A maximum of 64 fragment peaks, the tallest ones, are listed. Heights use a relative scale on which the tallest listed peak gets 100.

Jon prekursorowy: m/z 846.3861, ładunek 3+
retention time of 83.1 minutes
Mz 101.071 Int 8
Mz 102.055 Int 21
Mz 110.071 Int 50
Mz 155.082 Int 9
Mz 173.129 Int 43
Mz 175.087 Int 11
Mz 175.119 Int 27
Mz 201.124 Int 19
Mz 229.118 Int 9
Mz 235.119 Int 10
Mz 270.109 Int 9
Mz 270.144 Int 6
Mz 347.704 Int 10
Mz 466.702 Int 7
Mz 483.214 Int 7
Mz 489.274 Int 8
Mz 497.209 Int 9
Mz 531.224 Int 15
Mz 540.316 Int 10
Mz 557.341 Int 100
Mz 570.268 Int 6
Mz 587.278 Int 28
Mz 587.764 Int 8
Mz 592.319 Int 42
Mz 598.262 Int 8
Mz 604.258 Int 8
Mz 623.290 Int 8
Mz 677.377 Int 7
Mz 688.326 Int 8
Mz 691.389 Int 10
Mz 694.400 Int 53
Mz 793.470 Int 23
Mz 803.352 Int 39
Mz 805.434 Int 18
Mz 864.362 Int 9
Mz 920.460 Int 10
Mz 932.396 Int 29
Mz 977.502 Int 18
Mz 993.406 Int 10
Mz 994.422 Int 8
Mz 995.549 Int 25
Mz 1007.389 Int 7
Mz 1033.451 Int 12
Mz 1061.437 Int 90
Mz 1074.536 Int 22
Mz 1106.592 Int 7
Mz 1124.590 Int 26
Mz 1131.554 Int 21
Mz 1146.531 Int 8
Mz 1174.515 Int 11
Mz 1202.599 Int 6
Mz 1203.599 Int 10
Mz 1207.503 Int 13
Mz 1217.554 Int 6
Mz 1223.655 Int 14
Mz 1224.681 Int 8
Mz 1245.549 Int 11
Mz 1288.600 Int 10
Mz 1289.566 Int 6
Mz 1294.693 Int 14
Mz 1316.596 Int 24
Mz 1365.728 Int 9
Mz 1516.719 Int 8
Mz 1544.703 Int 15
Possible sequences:
1. TVEMHHEEVDQAGPGDNVGFNVR [firm]
Elemental formula: C106H161N33O38S
Calculated mass: 2536.1401 Da
Precursor error: -1.4 ppm
Share of listed intensity explained: 33%
Backbone bonds with an ion: 13 of 22
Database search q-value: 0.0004
Measured neutral mass: 2536.136 Da
What each peak is:
mz,ion
101.071,Imm-Q
102.055,Imm-E
110.071,Imm-H
173.129,a2
175.119,y1
201.124,b2
270.109,internal PGD
497.209,b8^2+
570.268,a5
592.319,y5
598.262,b5
604.258,b10^2+
691.389,y6
805.434,y7
864.362,b7
920.460,y8
993.406,b8
1074.536,y10
1131.554,y11
1202.599,y12
1207.503,b10

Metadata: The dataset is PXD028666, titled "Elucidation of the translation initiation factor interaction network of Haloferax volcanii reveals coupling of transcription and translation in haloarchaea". The biological source of the sample is Haloferax volcanii. Recorded for this sample: material: cytoplasmic extract, nickel affinity eluate; extract: His6-tag co-affinity isolation, tryptic digest. Enzyme: trypsin. Data were collected with HCD fragmentation on LTQ Orbitrap Velos.